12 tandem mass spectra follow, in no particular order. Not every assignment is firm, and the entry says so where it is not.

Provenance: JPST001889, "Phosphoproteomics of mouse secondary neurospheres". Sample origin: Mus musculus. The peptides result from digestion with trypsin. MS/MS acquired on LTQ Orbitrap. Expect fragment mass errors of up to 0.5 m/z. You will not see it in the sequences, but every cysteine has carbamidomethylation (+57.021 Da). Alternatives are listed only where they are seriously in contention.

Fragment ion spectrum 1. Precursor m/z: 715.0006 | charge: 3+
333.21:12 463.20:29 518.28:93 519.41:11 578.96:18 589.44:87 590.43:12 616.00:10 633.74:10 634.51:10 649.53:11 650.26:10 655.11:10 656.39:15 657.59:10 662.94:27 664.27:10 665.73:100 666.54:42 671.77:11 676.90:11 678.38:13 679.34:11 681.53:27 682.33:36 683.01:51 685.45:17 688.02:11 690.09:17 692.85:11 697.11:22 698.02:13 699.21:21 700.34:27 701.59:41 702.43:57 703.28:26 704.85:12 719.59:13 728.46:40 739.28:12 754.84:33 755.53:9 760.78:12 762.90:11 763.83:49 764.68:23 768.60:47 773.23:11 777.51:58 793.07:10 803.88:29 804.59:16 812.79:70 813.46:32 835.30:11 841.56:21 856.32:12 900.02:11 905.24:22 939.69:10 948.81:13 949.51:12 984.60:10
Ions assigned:
333.21,y3
518.28,y5
519.41,y5 M+1
589.44,y6
590.43,y6 M+1
664.27,b11^2
682.33,p-H3PO4^3
702.43,y7
703.28,y7 M+1
728.46,b13-H3PO4^2
739.28,b6
763.83,b14-H3PO4^2
768.60,b13-H2O^2
777.51,b13^2
812.79,b14^2
841.56,b15^2
984.60,b18^2
Best match: SRTS[+79.9663]VQTEDDQLIAGQSAR at M+1, 45%; alternatively S[+79.9663]RTSVQTEDDQLIAGQSAR at M+1, 35%; alternatively SRT[+79.9663]SVQTEDDQLIAGQSAR at M+1, 15%; alternatively SRTSVQT[+79.9663]EDDQLIAGQSAR at M+1, 5%
The site of the modification is ambiguous.

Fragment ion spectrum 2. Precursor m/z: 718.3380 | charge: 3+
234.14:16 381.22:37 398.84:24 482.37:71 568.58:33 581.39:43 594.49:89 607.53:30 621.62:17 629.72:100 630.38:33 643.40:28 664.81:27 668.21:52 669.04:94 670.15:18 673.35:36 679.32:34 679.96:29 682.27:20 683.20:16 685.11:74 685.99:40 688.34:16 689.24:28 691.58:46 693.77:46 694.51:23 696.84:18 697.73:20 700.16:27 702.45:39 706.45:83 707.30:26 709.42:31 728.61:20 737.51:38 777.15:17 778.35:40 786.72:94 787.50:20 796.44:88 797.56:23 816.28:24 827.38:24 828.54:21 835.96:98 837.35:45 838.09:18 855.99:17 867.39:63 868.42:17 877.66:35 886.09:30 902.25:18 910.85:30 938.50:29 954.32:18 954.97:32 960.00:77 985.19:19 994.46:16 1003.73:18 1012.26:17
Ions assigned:
234.14,y2
381.22,y3
398.84,y7^2
482.37,y4
581.39,y5
594.49,b11-H3PO4^2
643.40,b11^2
673.35,b13-H3PO4^2
709.42,y6
737.51,b14-H3PO4^2
796.44,y7
797.56,y7 M+1
835.96,b15^2
837.35,b16-H3PO4^2
867.39,y8
868.42,y8 M+1
938.50,y9
960.00,b17^2
994.46,b18-H2O^2
1003.73,b18^2 or y18-H2O^2
Best match: KLS[+79.9663]IGQYDNDAASQVTFSK at M+1, 99%
Modified residues: phosphorylation on S3
Bonds covered: 8 of 18
From protein: Tensin-3 (Tns3, Q5SSZ5)
Residues whose order the peaks leave open: K1-D10, S18-K19

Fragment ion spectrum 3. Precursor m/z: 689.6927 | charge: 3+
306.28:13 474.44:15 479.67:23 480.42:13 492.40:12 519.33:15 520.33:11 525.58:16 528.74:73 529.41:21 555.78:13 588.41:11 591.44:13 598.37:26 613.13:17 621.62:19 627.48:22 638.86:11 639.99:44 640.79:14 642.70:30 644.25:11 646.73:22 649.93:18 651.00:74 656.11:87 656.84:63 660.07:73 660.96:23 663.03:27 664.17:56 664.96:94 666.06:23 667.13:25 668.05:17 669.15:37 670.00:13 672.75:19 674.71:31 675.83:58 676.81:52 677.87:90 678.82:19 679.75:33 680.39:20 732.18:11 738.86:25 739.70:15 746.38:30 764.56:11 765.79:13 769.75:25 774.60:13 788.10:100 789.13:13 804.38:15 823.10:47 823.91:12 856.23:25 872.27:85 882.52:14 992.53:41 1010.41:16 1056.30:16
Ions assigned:
492.40,b5
528.74,y9^2
598.37,y5
642.70,y11^2
656.84,p-H3PO4^3
764.56,y7-H3PO4
774.60,b15-H2O^2 or y15-H3PO4^2
788.10,y14^2
823.10,y16-H3PO4^2 or y15^2
872.27,y16^2
882.52,b9
1010.41,b10
Best match: EGHPAPPPVKPPPS[+79.9663]PVNIR at M+1, 99%
Modified residues: phosphorylation on S14
Bonds covered: 6 of 18
From protein: WAS/WASL-interacting protein family member 2 (Wipf2, Q6PEV3)
Residues whose order the peaks leave open: E1-H3, P4-A5, P11-S14, P15-R19

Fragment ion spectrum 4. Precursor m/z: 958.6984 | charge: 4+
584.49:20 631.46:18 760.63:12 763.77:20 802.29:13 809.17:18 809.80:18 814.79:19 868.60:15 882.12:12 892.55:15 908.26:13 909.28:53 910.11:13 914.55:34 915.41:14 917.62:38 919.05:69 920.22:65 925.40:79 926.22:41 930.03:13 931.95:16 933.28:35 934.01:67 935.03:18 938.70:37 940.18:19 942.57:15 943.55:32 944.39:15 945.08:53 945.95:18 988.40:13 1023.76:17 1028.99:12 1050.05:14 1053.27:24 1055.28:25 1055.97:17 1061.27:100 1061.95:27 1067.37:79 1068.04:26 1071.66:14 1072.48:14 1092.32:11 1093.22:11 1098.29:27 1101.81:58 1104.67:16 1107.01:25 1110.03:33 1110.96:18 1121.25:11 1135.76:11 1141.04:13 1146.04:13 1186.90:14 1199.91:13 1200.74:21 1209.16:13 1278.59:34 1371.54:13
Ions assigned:
584.49,y12^2
631.46,b6
917.62,y18^2
925.40,b9-H2O
926.22,b9-H2O M+1
934.01,p-H3PO4^4
943.55,b9
944.39,b9 M+1
1067.37,y33^3
1071.66,b10
1101.81,y22^2
1107.01,b23^2
1135.76,b24^2
1209.16,y25^2
Best match: ANSTQEPSQQPASSGASPLSASEGPES[+79.9663]PGSSRPAVAGLR at M+2, 40%; alternatively something else, 60%

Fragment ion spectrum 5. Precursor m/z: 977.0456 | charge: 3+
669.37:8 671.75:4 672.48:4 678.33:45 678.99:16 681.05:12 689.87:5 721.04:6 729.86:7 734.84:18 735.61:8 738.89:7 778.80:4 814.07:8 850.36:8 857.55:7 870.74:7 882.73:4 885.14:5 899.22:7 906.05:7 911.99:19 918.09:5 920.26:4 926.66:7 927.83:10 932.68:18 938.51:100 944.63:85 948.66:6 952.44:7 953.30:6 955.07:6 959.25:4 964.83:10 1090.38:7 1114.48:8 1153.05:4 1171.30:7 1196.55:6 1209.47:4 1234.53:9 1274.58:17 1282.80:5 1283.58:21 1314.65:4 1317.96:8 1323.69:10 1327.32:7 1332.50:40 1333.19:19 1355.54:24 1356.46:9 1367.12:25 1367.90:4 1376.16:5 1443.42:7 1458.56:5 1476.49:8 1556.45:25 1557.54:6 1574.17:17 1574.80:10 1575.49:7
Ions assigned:
678.33,y13^2
681.05,b11^2
734.84,y14^2
738.89,b13-H3PO4^2
814.07,y16^2
857.55,y17^2
920.26,y8
944.63,p-H3PO4^3
1114.48,y10
1153.05,b21^2
1196.55,y22^2
1323.69,b24-H2O^2
1327.32,b25-H3PO4^2
1332.50,b24^2
1355.54,y13
1356.46,y13 M+1
1367.12,b25-H2O^2
1376.16,b25^2
1443.42,b12-H2O
1476.49,b13-H3PO4
1556.45,b13-H2O
Best match: S[+79.9663]RTLS[+79.9663]QS[+79.9663]SESGTLPSGPPGHTMEVSC, 10%; alternatively S[+79.9663]RTLS[+79.9663]QSS[+79.9663]ESGTLPSGPPGHTMEVSC, 10%; alternatively SRT[+79.9663]LS[+79.9663]QS[+79.9663]SESGTLPSGPPGHTMEVSC, 5%; alternatively SRTLSQS[+79.9663]S[+79.9663]ES[+79.9663]GTLPSGPPGHTMEVSC, 5%; alternatively something else, 70%
The site of the modification is ambiguous.

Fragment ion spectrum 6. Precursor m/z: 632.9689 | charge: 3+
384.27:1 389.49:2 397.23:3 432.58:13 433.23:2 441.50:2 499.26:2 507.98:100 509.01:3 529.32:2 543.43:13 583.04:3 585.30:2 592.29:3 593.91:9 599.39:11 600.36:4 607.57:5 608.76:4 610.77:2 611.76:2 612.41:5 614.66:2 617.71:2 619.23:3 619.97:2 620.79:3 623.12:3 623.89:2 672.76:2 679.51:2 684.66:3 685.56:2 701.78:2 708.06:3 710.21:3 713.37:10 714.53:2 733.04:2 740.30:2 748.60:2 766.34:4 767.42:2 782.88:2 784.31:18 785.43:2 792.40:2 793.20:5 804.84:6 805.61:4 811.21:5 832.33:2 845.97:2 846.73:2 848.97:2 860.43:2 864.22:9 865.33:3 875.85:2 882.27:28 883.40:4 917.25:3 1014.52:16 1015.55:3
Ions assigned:
507.98,y11^2
543.43,y12^2 or b11-H3PO4^2
592.29,b11^2
593.91,y13^2
599.39,y7
708.06,y15^2
710.21,b6
713.37,y8
714.53,y8 M+1
784.31,b8-H3PO4
785.43,b8-H3PO4 M+1
860.43,y9
864.22,b8-H2O
882.27,b8
883.40,b8 M+1
1014.52,y11
1015.55,y11 M+1
Best match: SQS[+79.9663]VDITAPGFNPLGGAGK at M+1, 80%; alternatively S[+79.9663]QSVDITAPGFNPLGGAGK at M+1, 15%
The site of the modification is ambiguous.
From protein: Oxidation resistance protein 1 (Oxr1, Q4KMM3)

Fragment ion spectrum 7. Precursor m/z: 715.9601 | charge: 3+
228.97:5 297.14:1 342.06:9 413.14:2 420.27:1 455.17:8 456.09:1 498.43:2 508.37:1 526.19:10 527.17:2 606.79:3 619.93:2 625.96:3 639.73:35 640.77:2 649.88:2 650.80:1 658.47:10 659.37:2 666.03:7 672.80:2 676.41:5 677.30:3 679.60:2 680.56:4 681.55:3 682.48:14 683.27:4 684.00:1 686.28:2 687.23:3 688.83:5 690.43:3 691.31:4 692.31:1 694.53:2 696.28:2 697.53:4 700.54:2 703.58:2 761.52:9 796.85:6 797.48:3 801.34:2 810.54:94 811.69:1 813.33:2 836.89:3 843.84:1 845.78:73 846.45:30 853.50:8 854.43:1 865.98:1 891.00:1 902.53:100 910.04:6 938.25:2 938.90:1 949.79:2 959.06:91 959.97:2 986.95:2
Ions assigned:
228.97,b2
342.06,b3
455.17,b4
456.09,b4 M+1
526.19,b5
527.17,b5 M+1
639.73,y17^3
676.41,b13-H3PO4^2
761.52,y13^2 or y14-H3PO4^2
796.85,y15-H3PO4^2
810.54,y14^2
845.78,y15^2
853.50,y16-H3PO4^2
902.53,y16^2
910.04,y17-H3PO4^2
959.06,y17^2
Best match: DIILAPESCEGS[+79.9663]PSSAHS[+79.9663]K at M+1, 20%; alternatively DIILAPESCEGS[+79.9663]PSS[+79.9663]AHSK at M+1, 15%; alternatively DIILAPES[+79.9663]CEGSPSSAHS[+79.9663]K at M+1, 10%; alternatively DIILAPESCEGS[+79.9663]PS[+79.9663]SAHSK at M+1, 10%; alternatively something else, 45%
The site of the modification is ambiguous.

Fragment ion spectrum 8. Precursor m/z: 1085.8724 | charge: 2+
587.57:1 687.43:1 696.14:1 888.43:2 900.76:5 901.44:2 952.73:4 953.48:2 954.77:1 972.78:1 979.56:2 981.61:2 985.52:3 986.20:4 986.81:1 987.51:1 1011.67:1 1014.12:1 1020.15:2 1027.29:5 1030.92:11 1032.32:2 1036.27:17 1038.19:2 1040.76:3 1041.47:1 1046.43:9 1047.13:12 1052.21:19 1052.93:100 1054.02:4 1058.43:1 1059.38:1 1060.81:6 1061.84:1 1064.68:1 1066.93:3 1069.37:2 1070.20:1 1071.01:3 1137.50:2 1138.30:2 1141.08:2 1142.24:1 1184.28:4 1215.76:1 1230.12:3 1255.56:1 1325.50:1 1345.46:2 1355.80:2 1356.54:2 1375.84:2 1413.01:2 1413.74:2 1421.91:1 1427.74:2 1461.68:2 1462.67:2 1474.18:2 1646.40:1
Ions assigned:
888.43,b9-H3PO4
986.20,b9
1036.27,p-H3PO4^2
1184.28,y10
1230.12,b11
1474.18,b13
Best match: YAALS[+79.9663]VDGEDEDEGDDCTE at M+1, 75%; alternatively something else, 25%

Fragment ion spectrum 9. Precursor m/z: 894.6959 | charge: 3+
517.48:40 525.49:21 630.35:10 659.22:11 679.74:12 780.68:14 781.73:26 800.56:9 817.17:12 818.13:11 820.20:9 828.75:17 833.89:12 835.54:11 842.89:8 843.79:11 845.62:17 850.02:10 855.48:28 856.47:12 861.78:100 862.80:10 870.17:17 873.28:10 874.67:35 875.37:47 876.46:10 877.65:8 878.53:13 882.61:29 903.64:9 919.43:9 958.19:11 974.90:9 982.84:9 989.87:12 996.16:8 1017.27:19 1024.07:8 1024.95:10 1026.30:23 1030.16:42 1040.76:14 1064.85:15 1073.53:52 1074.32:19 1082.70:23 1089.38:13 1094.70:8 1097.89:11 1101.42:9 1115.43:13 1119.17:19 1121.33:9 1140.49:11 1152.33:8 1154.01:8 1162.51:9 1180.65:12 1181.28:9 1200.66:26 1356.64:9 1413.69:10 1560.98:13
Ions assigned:
517.48,y5
630.35,y6
679.74,y12^2
781.73,y14^2
855.48,y15^2
861.78,p-H3PO4^3
875.37,b8
876.46,b8 M+1
982.84,b17^2
989.87,y18^2
1026.30,b18^2
1040.76,y19^2
1097.89,y20^2
1101.42,b10-H2O
1162.51,y21^2
1181.28,b21^2
Best match: VEEEDTGDPFGFDS[+79.9663]DDESLPVSSK at M+1, 75%; alternatively VEEEDTGDPFGFDSDDES[+79.9663]LPVSSK at M+1, 15%
The site of the modification is ambiguous.
From protein: Wings apart-like protein homolog (Wapl, Q65Z40)

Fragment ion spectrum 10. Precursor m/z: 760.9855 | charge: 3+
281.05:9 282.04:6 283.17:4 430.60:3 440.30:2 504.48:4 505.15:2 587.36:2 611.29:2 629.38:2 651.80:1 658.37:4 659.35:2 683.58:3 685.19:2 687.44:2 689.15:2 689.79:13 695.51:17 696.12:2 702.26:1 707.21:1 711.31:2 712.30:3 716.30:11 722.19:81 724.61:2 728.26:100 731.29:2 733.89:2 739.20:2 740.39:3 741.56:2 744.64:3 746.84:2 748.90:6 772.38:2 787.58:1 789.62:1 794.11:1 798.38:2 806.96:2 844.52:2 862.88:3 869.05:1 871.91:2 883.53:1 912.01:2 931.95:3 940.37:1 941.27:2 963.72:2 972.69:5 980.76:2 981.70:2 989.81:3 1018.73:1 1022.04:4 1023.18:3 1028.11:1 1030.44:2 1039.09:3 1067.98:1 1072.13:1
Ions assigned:
629.38,b6
728.26,p-H3PO4^3
871.91,b17-H3PO4^2
972.69,y19-H3PO4^2
1039.09,b19^2
Best match: HTFSGVAS[+79.9663]VES[+79.9663]SSGEAFHVGK at M+1, 25%; alternatively HTFSGVAS[+79.9663]VESS[+79.9663]SGEAFHVGK at M+1, 15%; alternatively HTFSGVAS[+79.9663]VESSS[+79.9663]GEAFHVGK at M+1, 10%; alternatively HTFS[+79.9663]GVASVES[+79.9663]SSGEAFHVGK at M+1, 10%; alternatively something else, 40%
The site of the modification is ambiguous.

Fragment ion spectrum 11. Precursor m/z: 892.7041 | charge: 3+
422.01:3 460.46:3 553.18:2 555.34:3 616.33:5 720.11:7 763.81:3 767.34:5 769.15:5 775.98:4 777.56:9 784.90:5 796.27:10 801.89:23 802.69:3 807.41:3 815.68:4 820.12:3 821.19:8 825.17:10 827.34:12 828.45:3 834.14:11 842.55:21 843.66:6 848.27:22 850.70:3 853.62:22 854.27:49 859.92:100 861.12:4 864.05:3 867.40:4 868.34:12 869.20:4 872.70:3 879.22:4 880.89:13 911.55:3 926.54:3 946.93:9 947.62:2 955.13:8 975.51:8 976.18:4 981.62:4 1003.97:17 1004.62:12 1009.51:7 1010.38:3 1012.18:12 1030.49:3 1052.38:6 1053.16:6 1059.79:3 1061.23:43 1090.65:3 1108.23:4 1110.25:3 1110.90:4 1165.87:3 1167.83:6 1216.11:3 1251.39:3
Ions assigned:
460.46,y4
555.34,b5
616.33,y6
720.11,y12^2
777.56,b14^2 or y13^2
825.17,b15-H2O^2 or y14-H2O^2
834.14,y14^2 or b15^2
842.55,y8
843.66,y8 M+1
859.92,p-H3PO4^3
868.34,b16-H3PO4^2
926.54,y17-H3PO4^2
946.93,y16^2
955.13,y18-H3PO4^2
975.51,y17^2
1003.97,y18^2
1012.18,y19-H3PO4^2
1030.49,b18^2
1059.79,b20-H3PO4^2
1061.23,y19^2
1167.83,y21^2
Best match: SSS[+79.9663]NVNGGPELDRCLS[+79.9663]PEGVNGNR at M+1, 35%; alternatively SS[+79.9663]SNVNGGPELDRCLS[+79.9663]PEGVNGNR at M+1, 35%; alternatively S[+79.9663]SSNVNGGPELDRCLS[+79.9663]PEGVNGNR at M+1, 25%
The site of the modification is ambiguous.
From protein: Serine/threonine-protein kinase DCLK2 (Dclk2, Q6PGN3)

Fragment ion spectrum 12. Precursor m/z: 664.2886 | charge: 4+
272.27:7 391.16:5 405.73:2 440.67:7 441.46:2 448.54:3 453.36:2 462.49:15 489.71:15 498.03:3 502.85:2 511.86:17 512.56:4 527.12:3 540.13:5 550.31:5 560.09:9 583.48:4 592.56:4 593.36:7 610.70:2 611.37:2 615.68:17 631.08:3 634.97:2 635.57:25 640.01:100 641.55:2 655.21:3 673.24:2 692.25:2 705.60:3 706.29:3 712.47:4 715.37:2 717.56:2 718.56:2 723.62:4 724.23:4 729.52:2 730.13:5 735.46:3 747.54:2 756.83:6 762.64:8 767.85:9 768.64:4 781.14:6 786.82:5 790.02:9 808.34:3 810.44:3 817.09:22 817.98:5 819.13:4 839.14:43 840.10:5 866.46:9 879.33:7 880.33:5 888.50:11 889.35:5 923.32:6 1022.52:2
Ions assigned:
272.27,y2
462.49,b9^2
489.71,y8^2
511.86,b10^2
540.13,y4
560.09,b15^3 or b16-H3PO4^3
615.68,y15^3 or b17-H3PO4^3
640.01,p-H3PO4^4
655.21,y5
735.46,y12^2
767.85,y13-H3PO4^2
810.44,b8
817.09,y13^2
839.14,b15^2
866.46,y14^2
879.33,y7
888.50,b16^2
1022.52,b10
Best match: AKTDHGAEIVYKS[+79.9663]PVVS[+79.9663]GDTS[+79.9663]PR, 90%; alternatively AKTDHGAEIVYKS[+79.9663]PVVS[+79.9663]GDT[+79.9663]SPR, 5%
The site of the modification is ambiguous.
Modified residues: phosphorylation on S13, phosphorylation on S17 and phosphorylation on S21
Precursor mass error: +1.0 ppm
Bonds covered: 9 of 22
From protein: Microtubule-associated protein tau (Mapt, P10637)
Residues whose order the peaks leave open: A1-E8, K12-V15, S17-G18, T20-S21, P22-R23